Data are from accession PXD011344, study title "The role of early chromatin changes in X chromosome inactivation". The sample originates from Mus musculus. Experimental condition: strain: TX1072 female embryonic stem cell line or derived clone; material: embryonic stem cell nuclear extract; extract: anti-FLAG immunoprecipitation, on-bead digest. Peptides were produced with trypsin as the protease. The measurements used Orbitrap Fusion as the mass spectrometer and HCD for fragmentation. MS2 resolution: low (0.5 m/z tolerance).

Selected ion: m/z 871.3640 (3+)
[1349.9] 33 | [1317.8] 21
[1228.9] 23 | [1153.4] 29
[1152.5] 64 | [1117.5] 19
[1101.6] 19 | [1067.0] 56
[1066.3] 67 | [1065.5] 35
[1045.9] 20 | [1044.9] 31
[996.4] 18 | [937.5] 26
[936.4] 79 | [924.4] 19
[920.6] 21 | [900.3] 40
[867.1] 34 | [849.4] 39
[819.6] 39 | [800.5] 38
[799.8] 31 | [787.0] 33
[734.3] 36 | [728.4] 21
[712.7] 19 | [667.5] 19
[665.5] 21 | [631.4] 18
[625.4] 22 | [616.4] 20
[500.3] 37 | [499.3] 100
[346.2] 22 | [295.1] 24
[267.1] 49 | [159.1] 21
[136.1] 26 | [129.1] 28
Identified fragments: y9 = 936.4, y11 = 1152.5, a2 = 267.1, y8 = 849.4, y16-H3PO4^2 = 819.6, y7 = 734.3, y10 = 1065.5, y11+i = 1153.4, y1-H2O = 129.1, Imm-Y = 136.1, y9+i = 937.5, b2 = 295.1, b11-H3PO4^2 = 625.4, y3 = 346.2, b11-H2O^2 = 665.5, y18-H3PO4^2 = 924.4, y6 = 631.4
Proposed peptide: MYEDKPLS(+79.97)SESLSESDCGEVQAK, 40%; or MYEDKPLSS(+79.97)ESLSESDCGEVQAK, 35%; or MYEDKPLSSES(+79.97)LSESDCGEVQAK, 20%
Source protein: Protein FAM133B (Fam133b, Q9CVI2); Position in protein: 183-205